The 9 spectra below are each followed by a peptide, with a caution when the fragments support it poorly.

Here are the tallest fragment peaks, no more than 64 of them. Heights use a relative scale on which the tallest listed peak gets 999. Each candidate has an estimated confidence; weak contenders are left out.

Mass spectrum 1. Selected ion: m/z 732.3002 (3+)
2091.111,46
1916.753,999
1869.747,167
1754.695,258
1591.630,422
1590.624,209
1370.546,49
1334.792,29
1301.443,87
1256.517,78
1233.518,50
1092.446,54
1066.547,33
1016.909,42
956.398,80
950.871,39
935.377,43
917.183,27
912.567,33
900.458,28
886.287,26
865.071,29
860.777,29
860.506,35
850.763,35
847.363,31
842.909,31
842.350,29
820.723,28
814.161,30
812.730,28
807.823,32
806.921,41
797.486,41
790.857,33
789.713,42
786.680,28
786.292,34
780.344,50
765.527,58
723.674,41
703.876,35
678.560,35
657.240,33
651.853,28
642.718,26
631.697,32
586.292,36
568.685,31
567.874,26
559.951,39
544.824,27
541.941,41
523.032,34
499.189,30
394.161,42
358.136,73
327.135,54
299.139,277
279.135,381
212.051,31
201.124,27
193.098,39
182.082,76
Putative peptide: YYGYDYHNYRGGYEDPY
Conf.: fairly high
Formula: C103H123N23O32 | Calculated monoisotopic mass: 2193.8704 Da | Protein match: Heterogeneous nuclear ribonucleoprotein Q (SYNCRIP, O60506) | Location: 469-485
Peak labels:
ion	m/z
y1	182.082
y2	279.135
a2	299.139
b2	327.135
y3	394.161
y8	956.398
y10	1233.518
b15	1916.753

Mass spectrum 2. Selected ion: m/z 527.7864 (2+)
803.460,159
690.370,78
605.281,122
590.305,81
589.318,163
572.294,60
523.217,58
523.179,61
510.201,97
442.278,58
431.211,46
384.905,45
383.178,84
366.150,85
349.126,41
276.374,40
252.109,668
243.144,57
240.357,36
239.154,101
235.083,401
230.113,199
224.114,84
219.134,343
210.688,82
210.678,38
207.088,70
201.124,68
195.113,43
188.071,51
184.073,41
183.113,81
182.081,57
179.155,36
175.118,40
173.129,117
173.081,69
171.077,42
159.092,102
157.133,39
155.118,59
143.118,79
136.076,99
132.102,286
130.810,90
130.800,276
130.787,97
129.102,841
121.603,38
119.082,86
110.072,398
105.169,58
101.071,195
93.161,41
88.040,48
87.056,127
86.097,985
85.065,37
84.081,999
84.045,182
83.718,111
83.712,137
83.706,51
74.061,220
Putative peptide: NHNKITQSL
Conf.: medium
Peak labels:
ion	m/z
Imm-T	74.061
Imm-Q-NH3	84.045
Imm-K-NH3	84.081
Imm-L/I	86.097
a1	87.056
Imm-Q	101.071
Imm-H	110.072
y1	132.102
y2-H2O	201.124
y2	219.134
a2	224.114
int. TQ	230.113
b2-NH3	235.083
int. NK	243.144
b2	252.109
b3-NH3	349.126
b3	366.150
y4-NH3	431.211
b5-H2O	589.318
b5-NH3	590.305
b6-H2O	690.370
y7	803.460

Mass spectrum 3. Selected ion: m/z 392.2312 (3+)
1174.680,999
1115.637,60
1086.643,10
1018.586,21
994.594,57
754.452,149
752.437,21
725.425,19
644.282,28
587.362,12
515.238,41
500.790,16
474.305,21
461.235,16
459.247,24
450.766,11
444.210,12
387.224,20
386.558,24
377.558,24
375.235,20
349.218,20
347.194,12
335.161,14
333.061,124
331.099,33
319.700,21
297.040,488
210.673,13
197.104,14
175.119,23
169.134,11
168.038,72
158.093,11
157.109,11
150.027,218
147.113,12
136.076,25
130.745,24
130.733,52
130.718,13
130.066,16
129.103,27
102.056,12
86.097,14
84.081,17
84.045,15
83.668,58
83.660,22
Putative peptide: RRYPQVVTR
Conf.: fairly high
Formula: C51H87N19O13 | Calculated monoisotopic mass: 1173.6731 Da
Peak labels:
ion	m/z
Imm-Q-NH3	84.045
Imm-Y	136.076
b2++	157.109
y1-NH3	158.093
y1	175.119
y3	375.235
precursor-NH3+++	386.558
b3-NH3	459.247
y4	474.305
b8++	500.790
y8	1018.586
precursor	1174.680

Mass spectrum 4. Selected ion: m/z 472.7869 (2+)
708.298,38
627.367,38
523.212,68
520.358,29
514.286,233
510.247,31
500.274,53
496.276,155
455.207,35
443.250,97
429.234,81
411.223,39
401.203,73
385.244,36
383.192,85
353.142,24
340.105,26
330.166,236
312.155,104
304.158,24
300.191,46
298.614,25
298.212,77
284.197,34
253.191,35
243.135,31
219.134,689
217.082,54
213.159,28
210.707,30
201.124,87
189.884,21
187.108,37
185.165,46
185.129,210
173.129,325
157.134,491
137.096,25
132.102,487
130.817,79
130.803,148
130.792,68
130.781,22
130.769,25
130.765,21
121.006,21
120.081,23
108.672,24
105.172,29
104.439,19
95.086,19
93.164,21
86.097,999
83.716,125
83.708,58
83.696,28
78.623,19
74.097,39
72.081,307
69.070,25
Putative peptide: AIISELVSI
Conf.: fairly high
Formula: C43H77N9O14 | Calculated monoisotopic mass: 943.5590 Da | Protein match: Eukaryotic translation initiation factor 4 gamma 2 (EIF4G2, P78344) | Location: 650-658
Peak labels:
ion	m/z
Imm-V	72.081
Imm-L/I	86.097
y1	132.102
a2	157.134
b2	185.129
int. LV-CO	185.165
int. VS	187.108
y2-H2O	201.124
int. LV	213.159
int. SE	217.082
y2	219.134
int. EL	243.135
b3	298.212
y3-H2O	300.191
int. ISE-H2O	312.155
int. ISE	330.166
b4	385.244
int. SELV	429.234
int. IISE	443.250
b5-H2O	496.276
b5	514.286
b6	627.367

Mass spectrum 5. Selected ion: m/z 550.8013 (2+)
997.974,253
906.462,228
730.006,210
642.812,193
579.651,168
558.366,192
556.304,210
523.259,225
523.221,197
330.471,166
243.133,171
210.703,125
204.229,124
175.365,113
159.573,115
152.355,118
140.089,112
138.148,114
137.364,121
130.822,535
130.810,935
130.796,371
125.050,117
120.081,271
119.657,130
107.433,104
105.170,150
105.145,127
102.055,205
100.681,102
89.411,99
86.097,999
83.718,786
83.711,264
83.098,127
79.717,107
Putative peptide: no reliable match

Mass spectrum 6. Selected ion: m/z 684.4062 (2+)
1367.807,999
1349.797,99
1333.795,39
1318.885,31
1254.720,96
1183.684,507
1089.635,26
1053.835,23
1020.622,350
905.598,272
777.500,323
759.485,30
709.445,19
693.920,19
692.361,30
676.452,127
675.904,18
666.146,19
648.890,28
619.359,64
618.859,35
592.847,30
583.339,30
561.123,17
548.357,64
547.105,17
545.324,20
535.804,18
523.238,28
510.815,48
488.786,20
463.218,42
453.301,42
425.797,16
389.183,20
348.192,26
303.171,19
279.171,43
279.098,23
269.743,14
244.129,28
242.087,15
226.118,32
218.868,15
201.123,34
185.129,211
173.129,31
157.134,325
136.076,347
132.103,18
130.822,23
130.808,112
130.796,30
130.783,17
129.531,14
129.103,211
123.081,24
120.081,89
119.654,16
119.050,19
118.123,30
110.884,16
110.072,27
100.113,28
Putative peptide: ALYDKTKRIFL
Conf.: high
Formula: C65H106N16O16 | Calculated monoisotopic mass: 1366.7973 Da | Protein match: DNA nucleotidylexotransferase (DNTT, P04053) | Location: 475-485
Peak labels:
ion	m/z
Imm-F	120.081
y1	132.103
Imm-Y	136.076
a2	157.134
b2	185.129
int. DK	244.129
int. YD	279.098
y2	279.171
b3	348.192
y7++	453.301
b4	463.218
b8++	488.786
y8++	510.815
b9++	545.324
y4	548.357
y9-H2O++	583.339
b10++	618.859
y10++	648.890
y5	676.452
b6	692.361
y6-H2O	759.485
y6	777.500
y7	905.598
y8	1020.622
b9	1089.635
y9	1183.684
precursor	1367.807

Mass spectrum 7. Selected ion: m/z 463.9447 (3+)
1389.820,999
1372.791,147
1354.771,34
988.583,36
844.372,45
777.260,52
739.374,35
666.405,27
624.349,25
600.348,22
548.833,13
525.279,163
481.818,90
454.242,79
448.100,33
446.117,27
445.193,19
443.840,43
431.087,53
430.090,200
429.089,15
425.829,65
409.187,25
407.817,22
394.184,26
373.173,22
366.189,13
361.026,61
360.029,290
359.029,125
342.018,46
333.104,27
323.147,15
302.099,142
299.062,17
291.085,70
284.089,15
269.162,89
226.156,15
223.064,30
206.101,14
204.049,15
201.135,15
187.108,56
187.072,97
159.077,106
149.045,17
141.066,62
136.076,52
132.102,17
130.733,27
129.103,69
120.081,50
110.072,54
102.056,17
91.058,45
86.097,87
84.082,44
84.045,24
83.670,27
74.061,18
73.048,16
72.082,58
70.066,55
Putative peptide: HRLRNLPTINR
Conf.: fairly high
Formula: C59H104N24O15 | Calculated monoisotopic mass: 1388.8113 Da | Protein match: Galectin-9 (LGALS9, O00182) | Location: 331-341
Peak labels:
ion	m/z
Imm-P	70.066
Imm-T	74.061
Imm-L/I	86.097
Imm-H	110.072
y9++	548.833
y5	600.348
b8	988.583
precursor	1389.820

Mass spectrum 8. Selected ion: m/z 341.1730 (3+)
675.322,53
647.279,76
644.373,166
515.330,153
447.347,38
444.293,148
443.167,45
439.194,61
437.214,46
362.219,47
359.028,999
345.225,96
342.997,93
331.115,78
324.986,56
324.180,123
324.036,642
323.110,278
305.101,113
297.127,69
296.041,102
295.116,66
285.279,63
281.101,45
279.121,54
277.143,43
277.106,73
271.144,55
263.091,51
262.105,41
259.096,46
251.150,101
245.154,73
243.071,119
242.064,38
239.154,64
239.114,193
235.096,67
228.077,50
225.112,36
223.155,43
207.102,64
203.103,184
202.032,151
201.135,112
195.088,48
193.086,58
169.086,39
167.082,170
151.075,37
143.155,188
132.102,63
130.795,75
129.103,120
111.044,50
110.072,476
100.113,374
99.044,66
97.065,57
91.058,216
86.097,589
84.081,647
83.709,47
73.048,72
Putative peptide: THAEVHQSL
Conf.: fairly high
Formula: C43H68N14O15 | Calculated monoisotopic mass: 1020.4989 Da | Protein match: HEAT repeat-containing protein 5A (HEATR5A, Q86XA9) | Location: 989-997
Peak labels:
ion	m/z
Imm-L/I	86.097
Imm-H	110.072
y1	132.102
b2	239.114
b4	439.194
b6	675.322

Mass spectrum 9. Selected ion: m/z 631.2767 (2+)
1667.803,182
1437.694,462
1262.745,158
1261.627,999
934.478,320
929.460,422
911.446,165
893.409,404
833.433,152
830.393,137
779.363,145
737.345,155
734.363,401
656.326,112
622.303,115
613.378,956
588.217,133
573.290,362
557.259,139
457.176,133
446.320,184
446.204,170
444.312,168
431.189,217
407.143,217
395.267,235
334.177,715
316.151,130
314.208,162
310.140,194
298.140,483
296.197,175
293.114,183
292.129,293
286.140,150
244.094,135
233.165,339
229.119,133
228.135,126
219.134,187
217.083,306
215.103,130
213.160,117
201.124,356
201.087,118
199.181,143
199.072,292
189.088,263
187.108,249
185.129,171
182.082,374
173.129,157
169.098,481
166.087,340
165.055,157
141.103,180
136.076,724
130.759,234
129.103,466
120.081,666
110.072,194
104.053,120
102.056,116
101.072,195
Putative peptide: DTVTSAVMM(+15.99)QY
Conf.: fairly high
Alternative assignments: DTVTSAVM(+15.99)MQY (very low)
Formula: C52H84N12O20S2 | Calculated monoisotopic mass: 1260.5366 Da | Protein match: E3 ubiquitin-protein ligase MYLIP (MYLIP, Q8WY64) | Location: 278-288
Peak labels (first sequence):
ion	m/z
Imm-Q	101.072
Imm-M	104.053
Imm-Y	136.076
y1	182.082
a2	189.088
b2-H2O	199.072
b2	217.083
y2-H2O	292.129
y2-NH3	293.114
b3-H2O	298.140
y2	310.140
b3	316.151
int. MM(+15.99)Q	407.143
y3	457.176
b6-H2O	557.259
y4	588.217
b7-H2O	656.326

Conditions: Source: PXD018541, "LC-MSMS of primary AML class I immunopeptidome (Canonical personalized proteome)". This one is from Homo sapiens. The peptides went into the measurement without being digested by a protease. Analysis was carried out on Q Exactive HF.